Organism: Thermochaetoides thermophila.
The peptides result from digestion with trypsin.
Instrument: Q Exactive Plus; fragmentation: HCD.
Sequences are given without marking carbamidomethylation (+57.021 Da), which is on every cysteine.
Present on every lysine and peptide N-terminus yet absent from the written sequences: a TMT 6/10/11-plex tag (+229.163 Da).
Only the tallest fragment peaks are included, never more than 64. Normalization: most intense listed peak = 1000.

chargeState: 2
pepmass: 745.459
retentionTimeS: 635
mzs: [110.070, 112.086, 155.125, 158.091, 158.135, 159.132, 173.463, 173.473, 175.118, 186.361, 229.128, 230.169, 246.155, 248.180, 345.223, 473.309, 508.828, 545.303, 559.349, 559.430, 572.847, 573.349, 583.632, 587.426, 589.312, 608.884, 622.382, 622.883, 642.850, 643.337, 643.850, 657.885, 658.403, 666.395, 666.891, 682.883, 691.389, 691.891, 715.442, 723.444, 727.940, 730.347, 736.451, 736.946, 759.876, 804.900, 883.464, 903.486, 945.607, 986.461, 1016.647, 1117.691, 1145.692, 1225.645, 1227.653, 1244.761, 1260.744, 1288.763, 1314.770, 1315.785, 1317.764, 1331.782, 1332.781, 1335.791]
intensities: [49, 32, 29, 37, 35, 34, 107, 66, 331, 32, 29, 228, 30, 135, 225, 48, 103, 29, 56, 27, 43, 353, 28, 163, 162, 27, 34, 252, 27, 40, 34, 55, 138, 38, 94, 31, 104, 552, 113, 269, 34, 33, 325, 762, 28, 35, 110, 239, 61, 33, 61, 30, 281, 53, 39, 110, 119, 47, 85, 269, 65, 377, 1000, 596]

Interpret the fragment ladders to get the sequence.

Charge 2+ and m/z 745.459 put the neutral mass of the precursor at 1488.903 Da.

y-ion ladder, read starting at the C-terminus, from H2O plus a proton (19.018):
y1 175.118: +156.100 = R
y2 246.155: +71.037 = A
y3 345.223: +99.068 = V
y5 545.303: +200.080 = maybe A + E; order not shown
y(n) 903.486: +358.183 = a stretch of undetermined residues
The whole peptide (MH+) lies 586.42 above the last y ion, matching K(+229.16) with the terminal +229.16

Take a proton (1.007) as the start and read the b series from the N-terminus:
b1 587.426: +586.419 = K(+229.16) with the terminal +229.16
b(n) 945.607: +358.181 = a stretch of undetermined residues
b(n) 1016.647: +71.040 = A
b(n) 1145.692: +129.045 = E
b(n) 1244.761: +99.069 = V
b(n) 1315.785: +71.024 = A
What is left from the last b ion to MH+ less water: 156.12 = R

Sequence with mass gaps: K(358.181 Da)AEVAR.

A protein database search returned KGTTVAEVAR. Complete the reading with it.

358.181 Da is GTTV, whose residues add up to 358.185.
The peptide's calculated mass is 1488.903 Da.

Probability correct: 99%
Peak assignments: 175.118 is y1; 246.155 is y2; 345.223 is y3; 545.303 is y5; 903.486 is y9; 587.426 is b1; 945.607 is b5; 473.309 is b5++; 1016.647 is b6; 508.828 is b6++; 1145.692 is b7; 573.349 is b7++; 1244.761 is b8; 622.883 is b8++; 1315.785 is b9; 658.403 is b9++; 158.091 is y1-NH3; 229.128 is y2-NH3; 559.430 is a1; 1117.691 is a7; 736.451 is prec-H2O++; 736.946 is prec-NH3++; 112.086 is R-NH3 immonium; 230.169 is whole tag